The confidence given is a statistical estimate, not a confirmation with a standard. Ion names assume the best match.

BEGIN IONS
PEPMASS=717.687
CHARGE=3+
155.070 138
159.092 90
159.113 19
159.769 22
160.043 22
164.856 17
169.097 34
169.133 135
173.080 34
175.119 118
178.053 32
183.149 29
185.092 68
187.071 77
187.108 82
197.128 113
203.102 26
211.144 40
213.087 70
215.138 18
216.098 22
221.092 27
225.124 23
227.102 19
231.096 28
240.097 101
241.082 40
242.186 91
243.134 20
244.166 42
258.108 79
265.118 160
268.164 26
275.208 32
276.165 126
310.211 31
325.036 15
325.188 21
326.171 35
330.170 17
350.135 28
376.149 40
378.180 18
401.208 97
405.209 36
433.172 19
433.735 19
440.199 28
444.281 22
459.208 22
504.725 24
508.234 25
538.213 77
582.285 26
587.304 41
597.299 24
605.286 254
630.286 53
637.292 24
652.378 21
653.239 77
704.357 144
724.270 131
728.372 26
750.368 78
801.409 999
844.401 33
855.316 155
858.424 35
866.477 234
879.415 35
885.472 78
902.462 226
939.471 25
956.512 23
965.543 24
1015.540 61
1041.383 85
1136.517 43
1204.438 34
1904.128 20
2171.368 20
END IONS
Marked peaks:
mz,ion
801.409,y7
605.286,y5
902.462,y8
704.357,y6
169.133,int(PV-CO)
276.165,y2
175.119,y1
197.128,int(PV)
240.097,int(EQ-H2O)
401.208,y7(2+)
258.108,int(EQ)
750.368,b6
213.087,int(ET-H2O)
1015.540,y9
1136.517,b9
405.209,y3
879.415,b7
231.096,int(ET)
203.102,int(ET-CO)
268.164,int(PVA)
508.234,b4
637.292,b5
504.725,b8(2+)
225.124,int(EL-H2O)
459.208,int(SELE)
243.134,int(EL)
215.138,int(LT)
Best hit: AYK(+58.01)SELEEQLTPVAEETR (65%)
Neutral mass: 2150.039 Da

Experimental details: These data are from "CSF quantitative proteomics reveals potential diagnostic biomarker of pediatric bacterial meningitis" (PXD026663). Sample organism: Homo sapiens. Recorded for this sample: material: cerebrospinal fluid. Digest: trypsin. Measurements were performed with Q Exactive as the instrument. Charge deconvolution was applied to those fragments whose charge was readable.